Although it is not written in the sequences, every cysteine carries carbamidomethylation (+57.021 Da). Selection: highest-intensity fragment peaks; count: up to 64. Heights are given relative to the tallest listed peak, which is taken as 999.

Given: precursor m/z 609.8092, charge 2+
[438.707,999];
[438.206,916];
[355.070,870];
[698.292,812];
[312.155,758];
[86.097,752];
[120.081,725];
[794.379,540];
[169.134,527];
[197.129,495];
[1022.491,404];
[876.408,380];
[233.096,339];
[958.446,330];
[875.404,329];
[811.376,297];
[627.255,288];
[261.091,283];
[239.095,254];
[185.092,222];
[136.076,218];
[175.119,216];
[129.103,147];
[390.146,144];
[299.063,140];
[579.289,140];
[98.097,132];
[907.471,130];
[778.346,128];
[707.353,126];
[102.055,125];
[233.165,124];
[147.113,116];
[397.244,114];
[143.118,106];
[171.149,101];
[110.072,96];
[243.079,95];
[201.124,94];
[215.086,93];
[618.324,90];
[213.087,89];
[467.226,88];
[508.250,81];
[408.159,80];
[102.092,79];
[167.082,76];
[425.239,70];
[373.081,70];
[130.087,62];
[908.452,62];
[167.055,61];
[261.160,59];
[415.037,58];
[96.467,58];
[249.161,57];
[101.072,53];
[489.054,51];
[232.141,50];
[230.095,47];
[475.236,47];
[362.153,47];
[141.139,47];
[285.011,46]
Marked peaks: 175.12 y1+, 232.14 y2+, 508.25 y4+, 579.29 y5+, 707.35 y6+, 794.38 y7+, 907.47 y8+, 1022.49 y9+, 197.13 b2+, 312.16 b3+, 425.24 b4+, 98.10 a1+, 169.13 a2+, 397.24 a4+, 86.10 imm L/I, 101.07 imm Q, 102.06 imm E, 120.08 imm F
Sequences that fit:
1. [Delta:H(2)C(2)]-VADISQAEFGR (75%)
Neutral mass: 1217.604 Da

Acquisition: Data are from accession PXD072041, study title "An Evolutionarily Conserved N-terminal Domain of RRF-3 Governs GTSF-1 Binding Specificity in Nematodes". Species listed for the study: Caenorhabditis briggsae and Pristionchus pacificus. Gravid adult lysate immunoprecipitation; short SDS-PAGE run, in-gel trypsin digestion, StageTip desalting; nano-LC C18 94 min gradient on Q Exactive Plus, top 10 data-dependent acquisition, label-free quantification with MaxQuant. Enzyme: trypsin. Spectra were acquired by HCD fragmentation; the instrument was Q Exactive Plus.